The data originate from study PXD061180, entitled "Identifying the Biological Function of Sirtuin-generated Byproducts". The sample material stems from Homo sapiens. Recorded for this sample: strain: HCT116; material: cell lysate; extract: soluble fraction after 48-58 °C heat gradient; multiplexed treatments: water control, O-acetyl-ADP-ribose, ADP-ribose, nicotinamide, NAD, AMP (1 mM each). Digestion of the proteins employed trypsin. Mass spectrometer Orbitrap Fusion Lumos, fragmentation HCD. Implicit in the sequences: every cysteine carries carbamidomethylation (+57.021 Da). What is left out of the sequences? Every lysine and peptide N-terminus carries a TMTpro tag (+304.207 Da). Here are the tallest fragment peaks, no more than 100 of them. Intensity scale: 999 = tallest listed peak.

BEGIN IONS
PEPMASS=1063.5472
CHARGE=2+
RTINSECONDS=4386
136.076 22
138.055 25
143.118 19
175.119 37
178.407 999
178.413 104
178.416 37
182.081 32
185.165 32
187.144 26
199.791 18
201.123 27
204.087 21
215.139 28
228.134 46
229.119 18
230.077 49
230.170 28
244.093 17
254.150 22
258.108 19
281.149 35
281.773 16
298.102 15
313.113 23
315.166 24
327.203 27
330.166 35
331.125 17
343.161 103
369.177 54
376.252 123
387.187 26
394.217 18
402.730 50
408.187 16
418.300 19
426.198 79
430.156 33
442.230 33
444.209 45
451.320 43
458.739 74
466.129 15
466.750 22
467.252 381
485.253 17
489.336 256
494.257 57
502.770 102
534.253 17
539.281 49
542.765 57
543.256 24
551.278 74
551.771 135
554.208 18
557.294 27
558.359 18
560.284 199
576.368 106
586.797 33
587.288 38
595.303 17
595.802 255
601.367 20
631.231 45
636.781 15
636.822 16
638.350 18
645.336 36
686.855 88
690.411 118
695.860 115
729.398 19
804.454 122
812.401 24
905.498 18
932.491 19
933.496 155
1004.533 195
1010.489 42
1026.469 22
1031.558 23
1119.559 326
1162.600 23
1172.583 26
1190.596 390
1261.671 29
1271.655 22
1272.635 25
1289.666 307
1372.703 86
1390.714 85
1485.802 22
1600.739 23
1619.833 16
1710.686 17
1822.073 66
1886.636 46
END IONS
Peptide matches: {"AISNNEADAVTLDGGLVY": "99%"}
Calculated monoisotopic mass: 2125.0864 Da; Mass error: -3.1 ppm; Share of listed intensity explained: 41%; Protein match: Serotransferrin (TF, Q29443); Residues: 69-86; Taxon: Bos taurus; Residues the ladder does not order: L12-L16
Annotated peaks:
* 136.076 = imm Y
* 182.081 = y1
* 228.134 = GGL internal
* 230.077 = DGG internal
* 258.108 = ADA internal
* 281.149 = y2
* 315.166 = ISN internal
* 327.203 = GGLV internal
* 330.166 = TLD internal
* 343.161 = LDGG internal
* 376.252 = b1
* 387.187 = DAVT internal
* 430.156 = NEAD internal
* 489.336 = b2
* 558.359 = b3-18
* 576.368 = b3
* 690.411 = b4
* 804.454 = b5
* 905.498 = a6
* 933.496 = b6
* 1004.533 = b7
* 1119.559 = b8
* 1162.600 = a9
* 1172.583 = b9-18
* 1190.596 = b9
* 1261.671 = a10
* 1271.655 = b10-18
* 1272.635 = b10-17
* 1289.666 = b10
* 1372.703 = b11-18
* 1390.714 = b11